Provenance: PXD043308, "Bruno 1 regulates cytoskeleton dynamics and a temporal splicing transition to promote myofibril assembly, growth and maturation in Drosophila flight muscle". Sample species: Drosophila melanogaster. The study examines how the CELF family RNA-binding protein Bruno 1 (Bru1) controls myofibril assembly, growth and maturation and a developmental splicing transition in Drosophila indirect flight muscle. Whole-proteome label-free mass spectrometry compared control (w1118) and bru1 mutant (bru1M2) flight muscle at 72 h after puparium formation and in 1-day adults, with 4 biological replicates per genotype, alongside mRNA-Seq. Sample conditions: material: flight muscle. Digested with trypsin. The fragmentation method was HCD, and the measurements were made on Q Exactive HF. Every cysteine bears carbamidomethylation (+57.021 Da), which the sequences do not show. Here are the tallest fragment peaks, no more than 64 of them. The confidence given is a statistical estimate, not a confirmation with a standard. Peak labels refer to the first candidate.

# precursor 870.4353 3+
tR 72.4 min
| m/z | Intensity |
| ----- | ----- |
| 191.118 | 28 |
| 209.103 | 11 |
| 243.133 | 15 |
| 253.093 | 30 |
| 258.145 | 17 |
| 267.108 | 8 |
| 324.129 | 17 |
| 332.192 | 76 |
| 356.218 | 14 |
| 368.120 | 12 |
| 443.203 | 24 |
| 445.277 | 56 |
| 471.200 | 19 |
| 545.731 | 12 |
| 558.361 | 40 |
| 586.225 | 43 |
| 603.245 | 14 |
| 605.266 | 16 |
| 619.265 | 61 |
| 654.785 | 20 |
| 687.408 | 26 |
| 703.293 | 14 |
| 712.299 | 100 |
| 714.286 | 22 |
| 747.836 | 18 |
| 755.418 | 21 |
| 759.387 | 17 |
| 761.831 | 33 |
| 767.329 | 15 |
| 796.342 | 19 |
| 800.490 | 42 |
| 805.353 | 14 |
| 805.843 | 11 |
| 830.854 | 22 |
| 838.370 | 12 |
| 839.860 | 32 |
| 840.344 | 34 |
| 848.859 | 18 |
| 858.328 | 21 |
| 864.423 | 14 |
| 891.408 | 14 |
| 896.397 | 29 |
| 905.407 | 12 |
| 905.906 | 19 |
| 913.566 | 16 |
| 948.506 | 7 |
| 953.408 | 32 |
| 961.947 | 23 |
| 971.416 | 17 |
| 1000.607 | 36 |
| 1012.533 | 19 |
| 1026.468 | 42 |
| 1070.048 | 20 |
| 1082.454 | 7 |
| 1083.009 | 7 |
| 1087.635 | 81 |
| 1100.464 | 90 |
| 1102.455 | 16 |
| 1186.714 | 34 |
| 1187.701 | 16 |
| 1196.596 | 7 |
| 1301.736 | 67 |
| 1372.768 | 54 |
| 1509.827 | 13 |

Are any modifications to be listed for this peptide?
No modifications to list.

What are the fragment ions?
  332.192 y3+ +GQK
  445.277 y4+ +L
  558.361 y5+ +I
  687.408 y6+ +E
  800.490 y7+ +L
  913.566 y8+ +I
  1000.607 y9+ +S
  1087.635 y10+ +S
  1186.714 y11+ +V
  1301.736 y12+ +D
  1372.768 y13+ +A
  1509.827 y14+ +H
  755.418 y14++
  948.506 y18++
  1012.533 y20++ +GA
  1070.048 y21++ +D
  759.387 y22+++ +H
  471.200 b4+
  586.225 b5+ +D
  714.286 b7+ +GA
  858.328 b9+ +GS
  971.416 b10+ +I
  1100.464 b11+ +E
  619.265 b12++ +H
  654.785 b13++ +A
  712.299 b14++ +D
  761.831 b15++ +V
  805.353 b16++ +S
  848.859 b17++ +S
  905.407 b18++ +I
  961.947 b19++ +L
  1026.468 b20++ +E
  1083.009 b21++ +I
  258.145 y2-NH3+
  953.408 b10-H2O+
  1082.454 b11-H2O+
  703.293 b14-H2O++
  796.342 b16-H2O++
  839.860 b17-H2O++
  896.397 b18-H2O++
  191.118 a2+
  443.203 a4+
  864.423 parent-H2O+++
  209.103 internal HA
  243.133 internal IE
  253.093 internal DH
  267.108 internal EH
  324.129 internal HAD
  356.218 internal ILE
  368.120 internal DHD
  905.906 b18++ iso1

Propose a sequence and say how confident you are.
AFDHDGAGSIEHADVSSILEILGQK (very strong)